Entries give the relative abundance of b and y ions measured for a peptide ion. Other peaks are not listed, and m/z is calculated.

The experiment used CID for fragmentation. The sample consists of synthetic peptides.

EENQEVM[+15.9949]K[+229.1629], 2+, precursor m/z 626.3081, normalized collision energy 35
373.14 3 b3
376.28 47 y1
440.24 6 y5(2+)
497.27 29 y6(2+)
501.19 3 b4
523.31 100 y2
561.79 1 y7(2+)
729.30 12 b6
751.42 26 y4
876.34 7 b7
879.48 6 y5
993.52 2 y6

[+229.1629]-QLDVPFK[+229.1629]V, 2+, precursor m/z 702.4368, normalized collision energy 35
358.23 17 b1
471.31 10 b2
475.34 7 y2
586.34 100 b3
622.41 3 y3
643.90 36 b7(2+)
685.41 34 b4
719.47 53 y4
818.53 67 y5
929.53 3 b6
933.56 13 y6
1046.64 14 y7

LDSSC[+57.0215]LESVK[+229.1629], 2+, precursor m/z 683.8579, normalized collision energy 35
229.12 1 b2
316.15 1 b3
376.28 100 y1
402.76 2 y5(2+)
403.18 3 b4
475.34 31 y2
482.77 2 y6(2+)
526.29 6 y7(2+)
562.38 57 y3
563.21 19 b5
569.80 7 y8(2+)
627.32 5 y9(2+)
676.30 5 b6
691.42 36 y4
804.50 23 y5
805.34 22 b7
892.37 5 b8
964.53 10 y6
991.44 21 b9
1051.57 5 y7
1138.60 3 y8

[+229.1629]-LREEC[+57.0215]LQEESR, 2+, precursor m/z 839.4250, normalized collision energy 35
262.15 42 y2
343.25 17 b1
391.19 25 y3
499.36 17 b2
579.81 25 b7(2+)
628.40 25 b3
644.33 33 b8(2+)
668.30 17 y10(2+)
708.85 67 b9(2+)
752.37 58 b10(2+)
757.44 50 b4
761.38 92 y6
921.41 67 y7
1030.56 17 b6
1050.45 42 y8
1158.61 17 b7
1179.49 33 y9
1287.66 58 b8
1416.70 100 b9
1503.73 33 b10

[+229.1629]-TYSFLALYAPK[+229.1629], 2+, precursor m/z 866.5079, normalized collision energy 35
331.22 5 b1
376.28 19 y1
473.33 100 y2
494.28 7 b2
502.82 1 y7(2+)
544.37 31 y3
581.31 58 b3
619.87 3 y9(2+)
701.40 10 y10(2+)
707.43 57 y4
728.38 27 b4
820.51 33 y5
841.47 43 b5
891.55 24 y6
912.50 63 b6
1004.63 17 y7
1025.59 89 b7
1151.70 8 y8
1188.65 46 b8
1238.73 11 y9
1259.69 53 b9
1356.74 4 b10
1401.80 7 y10

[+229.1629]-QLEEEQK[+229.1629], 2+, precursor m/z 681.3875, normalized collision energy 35
358.23 64 b1
376.28 39 y1
446.23 2 y5(2+)
471.31 34 b2
502.78 3 y6(2+)
504.33 66 y2
600.36 67 b3
633.38 69 y3
729.40 44 b4
762.42 67 y4
858.44 56 b5
891.46 52 y5
986.50 28 b6
1004.55 100 y6

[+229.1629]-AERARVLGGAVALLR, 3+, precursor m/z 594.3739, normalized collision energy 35
175.12 9 y1
288.20 2 y2
293.68 2 b3(2+)
301.21 6 b1
321.72 1 y6(2+)
329.20 2 b4(2+)
350.23 2 y7(2+)
378.74 3 y8(2+)
401.29 6 y3
407.25 11 b5(2+)
430.25 17 b2
435.28 3 y9(2+)
456.78 3 b6(2+)
472.32 6 y4
484.82 3 y10(2+)
513.32 7 b7(2+)
541.84 17 b8(2+)
562.87 18 y11(2+)
570.35 6 b9(2+)
571.39 27 y5
586.35 12 b3
598.39 4 y12(2+)
605.86 3 b10(2+)
642.43 4 y6
655.40 19 b11(2+)
657.39 4 b4
676.44 30 y13(2+)
690.92 30 b12(2+)
699.45 11 y7
740.96 7 y14(2+)
747.46 70 b13(2+)
756.47 22 y8
804.00 100 b14(2+)
813.49 37 b5
869.56 12 y9
912.56 2 b6
968.63 12 y10

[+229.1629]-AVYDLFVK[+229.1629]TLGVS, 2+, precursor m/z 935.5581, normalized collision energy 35
301.21 7 b1
400.28 10 b2
563.34 6 b3
678.37 50 b4
697.93 28 b8(2+)
735.92 2 y11(2+)
748.45 31 b9(2+)
791.45 17 b5
804.99 45 b10(2+)
833.53 100 y6
883.04 80 b12(2+)
938.52 8 b6
1037.59 16 b7
1079.67 11 y8
1192.75 31 y9
1307.78 8 y10
1394.84 2 b8
1470.84 11 y11
1569.91 5 y12
1608.98 1 b10

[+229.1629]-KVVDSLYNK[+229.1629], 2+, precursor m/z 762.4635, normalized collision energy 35
376.28 20 y1
427.25 2 y5(2+)
457.33 10 b2
490.32 13 y2
517.81 4 b7(2+)
534.30 10 y7(2+)
556.40 10 b3
574.83 4 b8(2+)
583.83 4 y8(2+)
653.38 21 y3
671.43 100 b4
766.47 1 y4
853.50 97 y5
871.55 11 b6
968.53 13 y6
1034.61 12 b7
1067.59 14 y7
1148.65 14 b8
1166.66 11 y8

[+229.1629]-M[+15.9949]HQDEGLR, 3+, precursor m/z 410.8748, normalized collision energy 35
175.12 23 y1
257.64 23 b2(2+)
321.67 77 b3(2+)
345.22 38 y3
359.18 46 y6(2+)
377.21 15 b1
379.18 62 b4(2+)
443.70 23 b5(2+)
472.21 15 b6(2+)
474.27 46 y4
514.26 100 b2
528.75 8 b7(2+)
589.29 92 y5
717.35 23 y6

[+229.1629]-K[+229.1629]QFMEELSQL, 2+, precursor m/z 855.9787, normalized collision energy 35
347.19 1 y3
561.82 23 b5(2+)
587.43 5 b1
589.32 1 y5
626.34 100 b6(2+)
682.89 79 b7(2+)
715.49 5 b2
726.40 59 b8(2+)
790.43 87 b9(2+)
862.56 2 b3
993.60 5 b4
1122.64 7 b5
1251.68 10 b6
1364.76 12 b7
1451.80 7 b8

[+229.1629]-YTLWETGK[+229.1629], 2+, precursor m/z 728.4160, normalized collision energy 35
376.28 16 y1
393.23 48 b1
433.30 35 y2
494.28 55 b2
534.34 93 y3
607.37 76 b3
663.39 77 y4
793.44 48 b4
849.47 100 y5
922.49 66 b5
962.55 45 y6
1023.53 22 b6
1063.60 70 y7
1080.56 7 b7

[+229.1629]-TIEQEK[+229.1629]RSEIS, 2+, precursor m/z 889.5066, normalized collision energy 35
331.22 5 b1
444.30 4 b2
474.79 2 y6(2+)
573.34 11 b3
591.31 4 y5
594.36 3 b6(2+)
603.34 8 y8(2+)
667.86 1 y9(2+)
672.41 11 b7(2+)
701.40 7 b4
715.92 6 b8(2+)
724.40 3 y10(2+)
780.44 100 b9(2+)
830.45 22 b5
836.99 55 b10(2+)
948.57 23 y6
1077.61 3 y7
1187.70 5 b6
1205.67 7 y8
1334.71 4 y9
1447.80 3 y10